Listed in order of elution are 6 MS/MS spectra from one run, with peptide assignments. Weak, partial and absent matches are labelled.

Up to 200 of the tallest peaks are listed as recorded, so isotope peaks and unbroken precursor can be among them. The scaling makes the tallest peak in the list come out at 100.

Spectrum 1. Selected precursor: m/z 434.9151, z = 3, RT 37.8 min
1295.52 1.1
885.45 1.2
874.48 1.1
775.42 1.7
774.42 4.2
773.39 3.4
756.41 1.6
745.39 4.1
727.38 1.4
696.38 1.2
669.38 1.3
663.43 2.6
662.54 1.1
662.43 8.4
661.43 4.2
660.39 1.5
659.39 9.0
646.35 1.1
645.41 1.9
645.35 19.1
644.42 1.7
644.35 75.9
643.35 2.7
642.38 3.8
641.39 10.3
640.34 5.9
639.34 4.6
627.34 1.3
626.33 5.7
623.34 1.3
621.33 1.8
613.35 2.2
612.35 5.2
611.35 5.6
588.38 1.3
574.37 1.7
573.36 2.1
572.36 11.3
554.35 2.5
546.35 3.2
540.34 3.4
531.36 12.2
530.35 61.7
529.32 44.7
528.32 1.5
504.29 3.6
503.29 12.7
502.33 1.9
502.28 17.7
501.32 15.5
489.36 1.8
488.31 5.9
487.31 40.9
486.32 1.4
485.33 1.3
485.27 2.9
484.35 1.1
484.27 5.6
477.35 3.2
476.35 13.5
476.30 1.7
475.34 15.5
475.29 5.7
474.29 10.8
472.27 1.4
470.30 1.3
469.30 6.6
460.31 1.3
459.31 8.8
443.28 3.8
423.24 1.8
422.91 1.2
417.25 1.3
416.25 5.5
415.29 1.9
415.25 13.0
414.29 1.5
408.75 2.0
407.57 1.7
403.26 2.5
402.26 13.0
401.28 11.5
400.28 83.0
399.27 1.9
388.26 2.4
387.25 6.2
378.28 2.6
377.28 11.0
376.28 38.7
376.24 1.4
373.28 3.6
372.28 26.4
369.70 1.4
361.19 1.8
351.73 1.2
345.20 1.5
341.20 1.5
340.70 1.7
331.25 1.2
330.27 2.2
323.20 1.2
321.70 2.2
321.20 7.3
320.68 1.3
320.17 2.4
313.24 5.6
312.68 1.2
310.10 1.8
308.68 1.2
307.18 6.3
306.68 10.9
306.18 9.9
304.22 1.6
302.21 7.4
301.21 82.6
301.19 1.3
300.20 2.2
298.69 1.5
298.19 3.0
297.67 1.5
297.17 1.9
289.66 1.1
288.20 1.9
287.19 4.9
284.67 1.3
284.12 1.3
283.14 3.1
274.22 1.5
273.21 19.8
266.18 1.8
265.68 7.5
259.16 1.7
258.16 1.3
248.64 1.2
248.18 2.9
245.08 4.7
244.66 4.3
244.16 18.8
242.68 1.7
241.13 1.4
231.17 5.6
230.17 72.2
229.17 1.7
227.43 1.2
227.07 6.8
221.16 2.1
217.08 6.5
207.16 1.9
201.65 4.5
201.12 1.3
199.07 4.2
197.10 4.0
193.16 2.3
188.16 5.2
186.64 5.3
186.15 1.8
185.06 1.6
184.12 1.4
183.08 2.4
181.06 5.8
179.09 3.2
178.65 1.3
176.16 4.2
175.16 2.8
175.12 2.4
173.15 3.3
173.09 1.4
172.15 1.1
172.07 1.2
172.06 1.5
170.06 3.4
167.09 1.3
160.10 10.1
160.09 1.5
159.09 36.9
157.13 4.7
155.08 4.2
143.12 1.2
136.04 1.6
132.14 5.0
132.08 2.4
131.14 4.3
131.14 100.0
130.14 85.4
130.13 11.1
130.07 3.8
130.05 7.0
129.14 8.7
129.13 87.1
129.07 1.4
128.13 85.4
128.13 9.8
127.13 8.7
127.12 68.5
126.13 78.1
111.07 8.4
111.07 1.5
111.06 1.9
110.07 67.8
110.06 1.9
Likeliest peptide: [TMT6plex]-AVEDEAT[Dehydrated]K[TMT6plex] - good
Precursor error: +0.1 ppm
Protein's organism: Homo sapiens
Peak labels: reporter 126.13, reporter 127.12, reporter 127.13, reporter 128.13, reporter 128.13, reporter 129.13, reporter 129.14, reporter 130.13, reporter 130.14, reporter 131.14, reporter 131.14, reporter M+1 132.14, int(AT[Dehydrated]) 155.08, int(ED-CO) 217.08, y2-H2O++ 221.16, int(ED-H2O) 227.07, intact tag 230.17, intact tag M+1 231.17, int(ED) 245.08, y3++ 265.68, y3++ M+1 266.18, a1 273.21, a1 M+1 274.22, int(EAT[Dehydrated]) 284.12, b1 301.21, b1 M+1 302.21, y4-H2O++ 321.20, y4-H2O++ M+1 321.70, a2 372.28, a2 M+1 373.28, y1 376.28, y1 M+1 377.28, y1 M+2 378.28, b2 400.28, b2 M+1 401.28, y2 459.31, a3 501.32, a3 M+1 502.33, b3 529.32, y3 530.35, y3 M+1 531.36, b4-H2O 626.33, b4-H2O M+1 627.34, y4-H2O 641.39, b4 644.35, b4 M+1 645.35, b4 M+2 646.35, y4 659.39, y4 M+1 660.39, a5 745.39, y5-H2O 756.41, b5 773.39, y5 774.42, y5 M+1 775.42, y6-H2O 885.45

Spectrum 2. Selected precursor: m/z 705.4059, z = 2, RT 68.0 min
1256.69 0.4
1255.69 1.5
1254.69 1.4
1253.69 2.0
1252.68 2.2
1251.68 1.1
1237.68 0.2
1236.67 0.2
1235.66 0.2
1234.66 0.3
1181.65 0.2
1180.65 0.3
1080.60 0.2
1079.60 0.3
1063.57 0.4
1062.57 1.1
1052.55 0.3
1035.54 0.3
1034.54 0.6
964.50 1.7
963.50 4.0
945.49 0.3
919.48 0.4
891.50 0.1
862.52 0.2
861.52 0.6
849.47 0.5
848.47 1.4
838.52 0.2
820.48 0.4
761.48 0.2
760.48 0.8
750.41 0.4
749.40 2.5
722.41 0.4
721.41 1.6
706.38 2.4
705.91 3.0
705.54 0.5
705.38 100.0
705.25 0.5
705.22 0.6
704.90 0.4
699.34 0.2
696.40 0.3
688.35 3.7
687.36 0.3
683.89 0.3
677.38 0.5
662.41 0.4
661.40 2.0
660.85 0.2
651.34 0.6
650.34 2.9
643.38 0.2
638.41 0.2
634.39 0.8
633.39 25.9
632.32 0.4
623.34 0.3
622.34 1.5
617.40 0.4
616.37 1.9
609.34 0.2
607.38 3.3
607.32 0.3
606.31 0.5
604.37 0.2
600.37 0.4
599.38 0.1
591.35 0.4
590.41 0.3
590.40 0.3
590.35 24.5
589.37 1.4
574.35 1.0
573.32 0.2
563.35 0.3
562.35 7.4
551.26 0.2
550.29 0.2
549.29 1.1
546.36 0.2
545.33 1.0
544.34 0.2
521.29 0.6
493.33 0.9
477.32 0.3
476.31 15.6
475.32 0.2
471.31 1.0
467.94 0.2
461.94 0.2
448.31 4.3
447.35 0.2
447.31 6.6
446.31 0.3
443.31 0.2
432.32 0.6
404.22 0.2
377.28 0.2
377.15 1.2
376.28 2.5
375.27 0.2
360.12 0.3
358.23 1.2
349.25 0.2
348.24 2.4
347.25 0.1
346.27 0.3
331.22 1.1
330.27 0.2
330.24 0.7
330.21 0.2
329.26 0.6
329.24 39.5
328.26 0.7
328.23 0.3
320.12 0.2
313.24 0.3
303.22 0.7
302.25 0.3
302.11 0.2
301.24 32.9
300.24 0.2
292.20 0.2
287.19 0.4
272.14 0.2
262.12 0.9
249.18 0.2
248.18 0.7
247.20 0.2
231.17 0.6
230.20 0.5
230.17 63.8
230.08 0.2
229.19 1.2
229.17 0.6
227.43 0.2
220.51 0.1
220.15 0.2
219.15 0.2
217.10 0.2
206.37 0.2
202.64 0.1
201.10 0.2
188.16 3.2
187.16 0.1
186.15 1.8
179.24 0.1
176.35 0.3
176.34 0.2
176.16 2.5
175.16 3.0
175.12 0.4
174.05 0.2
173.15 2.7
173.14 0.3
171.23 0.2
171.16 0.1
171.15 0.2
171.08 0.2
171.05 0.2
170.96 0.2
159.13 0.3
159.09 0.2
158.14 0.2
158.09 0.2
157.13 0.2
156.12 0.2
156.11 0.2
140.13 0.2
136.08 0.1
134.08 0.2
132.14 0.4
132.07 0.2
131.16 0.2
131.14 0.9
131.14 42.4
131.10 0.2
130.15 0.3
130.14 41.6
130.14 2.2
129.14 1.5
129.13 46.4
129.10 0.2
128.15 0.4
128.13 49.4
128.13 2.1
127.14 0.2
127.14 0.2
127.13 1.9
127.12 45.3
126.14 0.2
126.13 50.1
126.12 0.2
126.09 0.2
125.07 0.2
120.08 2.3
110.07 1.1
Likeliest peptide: [TMT6plex]-TW[Dioxidation]TVVDAK[TMT6plex] - tentative
Peak labels: reporter 126.12, reporter 126.13, reporter 127.12, reporter 127.13, reporter 127.14, reporter 127.14, reporter 128.13, reporter 128.13, reporter 129.13, reporter 129.14, reporter 130.14, reporter 130.14, reporter 131.14, reporter 131.14, W immonium 159.09, intact tag 230.17, intact tag M+1 231.17, a1 303.22, b1 331.22, y1 376.28, y1 M+1 377.28, y2 447.31, a2 521.29, b2 549.29, b2 M+1 550.29, a3 622.34, a3 M+1 623.34, b3-H2O 632.32, b3 650.34, b3 M+1 651.34, precursor-H2O++ 696.40, a4 721.41, a4 M+1 722.41, b4 749.40, b4 M+1 750.41, y5 760.48, y5 M+1 761.48, a5 820.48, b5 848.47, b5 M+1 849.47, y6 861.52, y6 M+1 862.52, b6-H2O 945.49, b6 963.50, b6 M+1 964.50, b7 1034.54, b7 M+1 1035.54, y7-NH3 1062.57, y7-NH3 M+1 1063.57, y7 1079.60, y7 M+1 1080.60

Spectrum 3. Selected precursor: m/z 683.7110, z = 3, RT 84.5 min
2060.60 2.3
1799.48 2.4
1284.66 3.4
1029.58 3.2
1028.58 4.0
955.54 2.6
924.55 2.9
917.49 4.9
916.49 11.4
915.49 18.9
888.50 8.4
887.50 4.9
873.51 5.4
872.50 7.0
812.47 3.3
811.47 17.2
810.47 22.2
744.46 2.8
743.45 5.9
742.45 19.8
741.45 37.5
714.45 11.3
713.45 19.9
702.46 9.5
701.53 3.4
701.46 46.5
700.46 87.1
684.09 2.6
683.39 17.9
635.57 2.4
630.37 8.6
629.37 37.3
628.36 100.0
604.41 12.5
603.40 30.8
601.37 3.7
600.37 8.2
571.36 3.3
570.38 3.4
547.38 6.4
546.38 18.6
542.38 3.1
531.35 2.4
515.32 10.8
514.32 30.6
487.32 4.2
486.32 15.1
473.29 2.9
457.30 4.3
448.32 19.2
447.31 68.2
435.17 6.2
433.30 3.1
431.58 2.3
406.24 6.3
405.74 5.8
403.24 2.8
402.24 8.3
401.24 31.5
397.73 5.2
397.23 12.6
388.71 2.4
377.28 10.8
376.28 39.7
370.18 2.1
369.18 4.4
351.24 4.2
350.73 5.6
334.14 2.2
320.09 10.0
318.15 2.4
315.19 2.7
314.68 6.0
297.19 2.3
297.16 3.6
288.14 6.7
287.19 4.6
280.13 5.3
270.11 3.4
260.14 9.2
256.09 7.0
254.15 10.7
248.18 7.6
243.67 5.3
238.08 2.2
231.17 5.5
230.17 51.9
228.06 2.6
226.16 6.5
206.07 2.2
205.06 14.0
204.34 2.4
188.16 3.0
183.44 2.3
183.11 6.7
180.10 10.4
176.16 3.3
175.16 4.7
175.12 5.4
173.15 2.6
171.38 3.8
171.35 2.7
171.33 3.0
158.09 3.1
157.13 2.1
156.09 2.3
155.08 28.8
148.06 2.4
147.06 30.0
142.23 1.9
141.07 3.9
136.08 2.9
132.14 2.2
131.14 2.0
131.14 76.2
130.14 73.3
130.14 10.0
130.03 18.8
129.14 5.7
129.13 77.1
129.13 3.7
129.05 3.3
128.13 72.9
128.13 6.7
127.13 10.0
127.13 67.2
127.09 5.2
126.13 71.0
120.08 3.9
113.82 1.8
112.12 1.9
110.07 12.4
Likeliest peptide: [+229.1629]-GNINIC[+71.0371]LM[+15.9949]GDPGVAK[+229.1629] with an M+2 precursor - good
Protein's organism: Homo sapiens
Peak labels: reporter 126.13, int(PG-CO) 127.09, reporter 127.13, reporter 127.13, reporter 128.13, reporter 128.13, reporter 129.13, reporter 129.13, reporter 129.14, reporter 130.14, reporter 130.14, reporter 131.14, reporter 131.14, reporter M+1 132.14, int(PG) 155.08, int(PG) M+1 156.09, int(M[+15.9949]G) 205.06, int(M[+15.9949]G) M+1 206.07, intact tag 230.17, intact tag M+1 231.17, int(PGV) 254.15, int(IC[+71.0371]-CO) 260.14, int(GDP) 270.11, b1 287.19, int(IC[+71.0371]) 288.14, int(LM[+15.9949]G) 318.15, int(M[+15.9949]GD) 320.09, y5++ 350.73, y5++ M+1 351.24, int(DPGV) 369.18, int(DPGV) M+1 370.18, y1 376.28, y1 M+1 377.28, b2 401.24, b2 M+1 402.24, b2 M+2 403.24, int(C[+71.0371]LM[+15.9949]) 435.17, y2 447.31, y2 M+1 448.32, a3 486.32, a3 M+1 487.32, b3 514.32, b3 M+1 515.32, y3 546.38, y3 M+1 547.38, a4 600.37, a4 M+1 601.37, y4 603.40, y4 M+1 604.41, b4 628.36, b4 M+1 629.37, b4 M+2 630.37, y5 700.46, y5 M+1 701.46, y5 M+2 702.46, a5 713.45, a5 M+1 714.45, b5 741.45, b5 M+1 742.45, b5 M+2 743.45, b5 M+3 744.46, y7 872.50, y7 M+1 873.51, a6 887.50, a6 M+1 888.50, b6 915.49, b6 M+1 916.49, b6 M+2 917.49, y8-CH4SO 955.54, b7 1028.58, b7 M+1 1029.58

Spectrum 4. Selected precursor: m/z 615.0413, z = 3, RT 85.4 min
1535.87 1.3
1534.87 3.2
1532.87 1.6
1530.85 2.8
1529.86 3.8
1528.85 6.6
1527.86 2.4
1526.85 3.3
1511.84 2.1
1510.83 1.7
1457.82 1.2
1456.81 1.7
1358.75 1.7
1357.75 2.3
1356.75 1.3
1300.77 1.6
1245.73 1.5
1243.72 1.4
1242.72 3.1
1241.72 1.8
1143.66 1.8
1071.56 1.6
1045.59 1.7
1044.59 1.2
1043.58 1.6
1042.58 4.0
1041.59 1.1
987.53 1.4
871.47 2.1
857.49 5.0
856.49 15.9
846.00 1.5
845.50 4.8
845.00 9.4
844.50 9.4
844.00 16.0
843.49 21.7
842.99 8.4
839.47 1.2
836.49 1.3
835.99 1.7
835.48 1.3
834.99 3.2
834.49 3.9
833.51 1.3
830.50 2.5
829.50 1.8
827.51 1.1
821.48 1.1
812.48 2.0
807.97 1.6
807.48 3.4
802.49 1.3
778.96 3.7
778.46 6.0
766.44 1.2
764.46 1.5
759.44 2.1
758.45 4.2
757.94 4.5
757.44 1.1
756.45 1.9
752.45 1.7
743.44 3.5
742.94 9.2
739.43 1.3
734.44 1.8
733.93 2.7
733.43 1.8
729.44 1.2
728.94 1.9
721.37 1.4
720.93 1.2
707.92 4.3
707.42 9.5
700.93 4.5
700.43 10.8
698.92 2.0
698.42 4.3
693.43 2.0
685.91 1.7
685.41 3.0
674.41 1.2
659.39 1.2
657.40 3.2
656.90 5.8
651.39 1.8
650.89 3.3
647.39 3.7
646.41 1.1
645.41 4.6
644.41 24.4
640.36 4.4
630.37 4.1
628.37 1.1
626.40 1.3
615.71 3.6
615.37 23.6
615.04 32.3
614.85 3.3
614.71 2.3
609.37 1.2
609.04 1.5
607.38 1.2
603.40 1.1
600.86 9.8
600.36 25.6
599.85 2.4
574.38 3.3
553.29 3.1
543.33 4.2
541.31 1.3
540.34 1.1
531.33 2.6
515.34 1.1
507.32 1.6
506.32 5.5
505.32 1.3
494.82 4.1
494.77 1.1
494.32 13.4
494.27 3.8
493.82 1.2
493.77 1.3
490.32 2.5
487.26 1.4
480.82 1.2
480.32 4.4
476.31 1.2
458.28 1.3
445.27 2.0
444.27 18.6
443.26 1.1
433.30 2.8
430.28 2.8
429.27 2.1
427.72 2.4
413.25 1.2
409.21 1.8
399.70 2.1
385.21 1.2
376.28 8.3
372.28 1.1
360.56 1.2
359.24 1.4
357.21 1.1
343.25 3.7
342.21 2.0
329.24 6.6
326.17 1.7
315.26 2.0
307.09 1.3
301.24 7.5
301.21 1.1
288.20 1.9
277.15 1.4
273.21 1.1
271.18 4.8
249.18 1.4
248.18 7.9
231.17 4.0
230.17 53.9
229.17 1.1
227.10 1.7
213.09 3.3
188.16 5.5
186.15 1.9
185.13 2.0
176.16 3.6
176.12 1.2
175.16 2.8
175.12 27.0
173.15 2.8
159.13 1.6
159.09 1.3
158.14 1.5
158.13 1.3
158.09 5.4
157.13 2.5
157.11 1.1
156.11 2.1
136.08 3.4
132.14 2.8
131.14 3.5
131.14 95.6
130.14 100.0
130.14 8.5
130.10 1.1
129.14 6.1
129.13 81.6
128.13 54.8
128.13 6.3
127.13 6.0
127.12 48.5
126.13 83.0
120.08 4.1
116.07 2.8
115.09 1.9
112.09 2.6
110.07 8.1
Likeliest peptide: [TMT6plex]-VDVSK[TMT6plex]PDLTAALR - firm
Precursor error: +2.2 ppm
Protein's organism: Homo sapiens
Peak labels: R-NH3 immonium 112.09, reporter 126.13, reporter 127.12, reporter 127.13, reporter 128.13, reporter 128.13, reporter 129.13, reporter 129.14, reporter 130.14, reporter 130.14, reporter 131.14, reporter 131.14, reporter M+1 132.14, y1-H2O 157.11, int(AL-CO) 157.13, y1-NH3 158.09, y1 175.12, y1 M+1 176.12, int(AL) 185.13, int(PD) 213.09, intact tag 230.17, intact tag M+1 231.17, y2-NH3 271.18, y2 288.20, a1 301.24, int(PDL) 326.17, b1 329.24, y3-NH3 342.21, int(LTAA) 357.21, y3 359.24, y4-NH3 413.25, y4 430.28, b2 444.27, b2 M+1 445.27, b5++ 494.32, b5++ M+1 494.82, a3 515.34, y5 531.33, b3 543.33, b7++ 600.36, b7++ M+1 600.86, y9++ 607.38, precursor-H2O+++ 609.04, precursor-H2O+++ M+1 609.37, precursor+++ 615.04, precursor+++ M+1 615.37, precursor+++ M+2 615.71, y6-H2O 626.40, b4 630.37, y6 644.41, y6 M+1 645.41, y6 M+2 646.41, y10++ 650.89, y10++ M+1 651.39, b8++ 656.90, b8++ M+1 657.40, int(DVSK[TMT6plex]) 659.39, b9-H2O++ 698.42, b9-H2O++ M+1 698.92, y11++ 700.43, y11++ M+1 700.93, b9++ 707.42, b9++ M+1 707.92, b10-H2O++ 733.93, b10-H2O++ M+1 734.44, b10++ 742.94, b10++ M+1 743.44, y12++ 757.94, y12++ M+1 758.45, y7 759.44, b11++ 778.46, b11++ M+1 778.96, y8-NH3 839.47, y8 856.49, y8 M+1 857.49, y10 1300.77

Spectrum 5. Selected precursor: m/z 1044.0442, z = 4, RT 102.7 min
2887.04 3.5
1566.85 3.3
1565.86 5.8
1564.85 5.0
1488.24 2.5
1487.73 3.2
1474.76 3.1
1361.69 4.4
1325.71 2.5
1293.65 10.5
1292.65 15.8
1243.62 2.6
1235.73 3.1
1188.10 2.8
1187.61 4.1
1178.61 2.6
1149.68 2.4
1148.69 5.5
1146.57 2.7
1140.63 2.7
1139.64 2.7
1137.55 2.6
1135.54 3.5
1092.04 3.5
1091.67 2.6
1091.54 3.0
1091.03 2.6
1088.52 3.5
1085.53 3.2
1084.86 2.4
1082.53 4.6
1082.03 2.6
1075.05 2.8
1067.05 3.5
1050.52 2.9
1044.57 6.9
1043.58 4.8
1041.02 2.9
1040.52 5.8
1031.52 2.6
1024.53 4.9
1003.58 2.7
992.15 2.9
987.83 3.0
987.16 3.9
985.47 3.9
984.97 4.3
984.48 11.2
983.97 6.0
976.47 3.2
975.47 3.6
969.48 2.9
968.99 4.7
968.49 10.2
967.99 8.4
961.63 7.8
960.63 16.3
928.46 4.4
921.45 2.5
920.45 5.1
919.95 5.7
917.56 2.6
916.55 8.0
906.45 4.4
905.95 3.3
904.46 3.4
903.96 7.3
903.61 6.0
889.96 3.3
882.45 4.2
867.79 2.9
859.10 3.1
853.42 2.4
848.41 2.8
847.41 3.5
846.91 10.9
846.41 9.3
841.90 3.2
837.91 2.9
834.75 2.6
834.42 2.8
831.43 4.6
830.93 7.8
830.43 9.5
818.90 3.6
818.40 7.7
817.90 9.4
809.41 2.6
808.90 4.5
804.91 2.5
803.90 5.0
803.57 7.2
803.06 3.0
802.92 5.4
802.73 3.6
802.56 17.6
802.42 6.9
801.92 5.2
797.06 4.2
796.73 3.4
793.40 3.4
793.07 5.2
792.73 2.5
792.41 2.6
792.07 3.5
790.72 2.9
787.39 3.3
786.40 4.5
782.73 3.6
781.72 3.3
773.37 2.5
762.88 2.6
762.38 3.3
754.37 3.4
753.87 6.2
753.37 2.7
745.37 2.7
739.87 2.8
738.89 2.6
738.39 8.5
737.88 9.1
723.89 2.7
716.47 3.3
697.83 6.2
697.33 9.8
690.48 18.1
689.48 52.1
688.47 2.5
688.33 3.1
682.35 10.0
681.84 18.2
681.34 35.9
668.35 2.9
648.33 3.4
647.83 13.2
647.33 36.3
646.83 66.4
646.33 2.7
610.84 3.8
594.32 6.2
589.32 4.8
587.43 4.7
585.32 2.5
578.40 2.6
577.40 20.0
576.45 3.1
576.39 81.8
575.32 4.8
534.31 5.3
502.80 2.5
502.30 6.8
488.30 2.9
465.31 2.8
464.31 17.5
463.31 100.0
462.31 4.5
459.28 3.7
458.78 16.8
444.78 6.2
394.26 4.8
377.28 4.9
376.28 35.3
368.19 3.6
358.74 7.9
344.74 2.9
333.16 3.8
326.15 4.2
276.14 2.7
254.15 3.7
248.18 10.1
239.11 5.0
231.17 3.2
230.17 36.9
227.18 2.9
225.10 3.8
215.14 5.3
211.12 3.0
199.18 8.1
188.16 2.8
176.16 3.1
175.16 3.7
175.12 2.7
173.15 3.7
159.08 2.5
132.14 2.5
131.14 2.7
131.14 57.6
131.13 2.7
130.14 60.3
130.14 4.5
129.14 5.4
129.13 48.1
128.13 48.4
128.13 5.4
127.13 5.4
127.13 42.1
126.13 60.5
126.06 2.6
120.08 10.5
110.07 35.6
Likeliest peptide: [+229.1629]-K[+229.1629]EAESC[+71.0371]DC[+71.0371]LQGFQLTH[+15.9949]SLGGGTGSGMGTLLISK[+229.1629] with an M+2 precursor - fair; or [+229.1629]-K[+229.1629]EAESC[+71.0371]DC[+71.0371]LQGFQLTHSLGGGTGSGM[+15.9949]GTLLISK[+229.1629] with an M+2 precursor - speculative
Peak labels, assuming the first: H immonium 110.07, F immonium 120.08, reporter 126.13, reporter 127.13, reporter 127.13, reporter 128.13, reporter 128.13, reporter 129.13, reporter 129.14, reporter 130.14, reporter 130.14, reporter 131.13, reporter 131.14, reporter 131.14, reporter M+1 132.14, int(GT) 159.08, int(LL-CO) 199.18, int(LT) 215.14, int(LL) 227.18, intact tag 230.17, intact tag M+1 231.17, int(FQ) 276.14, int(QGF) 333.16, b2++ 358.74, int(LTH[+15.9949]) 368.19, y1 376.28, y1 M+1 377.28, b3++ 394.26, b4++ 458.78, b4++ M+1 459.28, y2 463.31, y2 M+1 464.31, y2 M+2 465.31, b5++ 502.30, b5++ M+1 502.80, y3 576.39, y3 M+1 577.40, y3 M+2 578.40, b1 587.43, b6++ 589.32, b7++ 646.83, b7++ M+1 647.33, b7++ M+2 647.83, b7++ M+3 648.33, y4 689.48, y4 M+1 690.48, b2 716.47, y5 802.56, y30++++ 846.91, y6 903.61, b4 916.55, b4 M+1 917.56, y7 960.63, y7 M+1 961.63, b5 1003.58, y8 1091.67, y9 1148.69, y10 1235.73, b7 1292.65, b7 M+1 1293.65, y15 1564.85, y15 M+1 1565.86, y15 M+2 1566.85

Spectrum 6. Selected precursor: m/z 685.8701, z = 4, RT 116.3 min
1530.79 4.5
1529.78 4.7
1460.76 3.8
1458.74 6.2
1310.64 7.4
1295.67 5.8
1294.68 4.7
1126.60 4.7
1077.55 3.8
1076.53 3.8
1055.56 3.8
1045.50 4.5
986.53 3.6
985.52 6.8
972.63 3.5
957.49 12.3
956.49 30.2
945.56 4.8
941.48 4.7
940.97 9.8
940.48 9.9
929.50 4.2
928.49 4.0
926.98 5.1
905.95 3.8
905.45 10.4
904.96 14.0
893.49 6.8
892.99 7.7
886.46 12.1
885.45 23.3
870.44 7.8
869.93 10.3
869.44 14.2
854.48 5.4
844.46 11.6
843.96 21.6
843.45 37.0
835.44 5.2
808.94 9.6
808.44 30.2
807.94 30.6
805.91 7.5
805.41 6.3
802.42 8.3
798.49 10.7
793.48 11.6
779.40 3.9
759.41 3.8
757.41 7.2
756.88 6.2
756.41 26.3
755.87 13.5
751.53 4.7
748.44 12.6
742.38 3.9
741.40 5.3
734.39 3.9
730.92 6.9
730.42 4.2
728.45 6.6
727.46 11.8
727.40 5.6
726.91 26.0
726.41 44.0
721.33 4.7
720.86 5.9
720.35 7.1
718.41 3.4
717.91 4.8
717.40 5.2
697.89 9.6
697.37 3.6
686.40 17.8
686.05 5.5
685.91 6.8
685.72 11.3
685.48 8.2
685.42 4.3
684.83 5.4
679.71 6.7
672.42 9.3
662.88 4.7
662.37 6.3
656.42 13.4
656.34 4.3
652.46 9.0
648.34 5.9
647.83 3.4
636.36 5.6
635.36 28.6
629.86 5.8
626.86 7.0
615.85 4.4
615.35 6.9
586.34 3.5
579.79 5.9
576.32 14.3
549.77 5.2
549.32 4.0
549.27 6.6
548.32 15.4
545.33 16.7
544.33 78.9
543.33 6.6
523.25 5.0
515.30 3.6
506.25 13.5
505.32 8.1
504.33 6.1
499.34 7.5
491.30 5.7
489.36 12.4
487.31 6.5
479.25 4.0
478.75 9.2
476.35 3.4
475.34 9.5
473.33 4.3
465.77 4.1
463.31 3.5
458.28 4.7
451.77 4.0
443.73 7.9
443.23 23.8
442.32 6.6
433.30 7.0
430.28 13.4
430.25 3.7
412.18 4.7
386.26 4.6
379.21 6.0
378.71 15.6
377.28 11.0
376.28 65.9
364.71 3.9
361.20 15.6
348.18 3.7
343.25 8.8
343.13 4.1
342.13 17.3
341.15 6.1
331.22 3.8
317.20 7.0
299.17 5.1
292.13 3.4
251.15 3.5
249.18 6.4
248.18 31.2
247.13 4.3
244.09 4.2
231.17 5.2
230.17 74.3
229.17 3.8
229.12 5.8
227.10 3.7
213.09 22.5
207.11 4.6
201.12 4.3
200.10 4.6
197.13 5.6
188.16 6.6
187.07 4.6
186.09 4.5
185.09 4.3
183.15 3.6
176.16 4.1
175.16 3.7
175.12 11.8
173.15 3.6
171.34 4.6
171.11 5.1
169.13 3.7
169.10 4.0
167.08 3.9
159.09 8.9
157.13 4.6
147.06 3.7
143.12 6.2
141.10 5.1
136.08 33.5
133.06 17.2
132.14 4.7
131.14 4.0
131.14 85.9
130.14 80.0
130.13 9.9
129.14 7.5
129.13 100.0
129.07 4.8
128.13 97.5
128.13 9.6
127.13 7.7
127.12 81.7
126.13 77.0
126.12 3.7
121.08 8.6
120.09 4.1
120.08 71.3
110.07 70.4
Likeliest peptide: no confident match

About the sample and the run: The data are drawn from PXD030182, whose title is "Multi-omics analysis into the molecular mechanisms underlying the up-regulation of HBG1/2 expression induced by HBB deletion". This sample is of Homo sapiens origin. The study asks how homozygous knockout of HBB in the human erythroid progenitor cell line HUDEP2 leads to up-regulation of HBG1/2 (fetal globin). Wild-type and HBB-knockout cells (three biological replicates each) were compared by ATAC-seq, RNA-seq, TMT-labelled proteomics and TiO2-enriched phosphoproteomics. The sample: strain: HUDEP2; material: cells; mixed conditions: wild type and HBB knockout. Cleaved with trypsin. MS/MS on LTQ Orbitrap, fragmentation by HCD.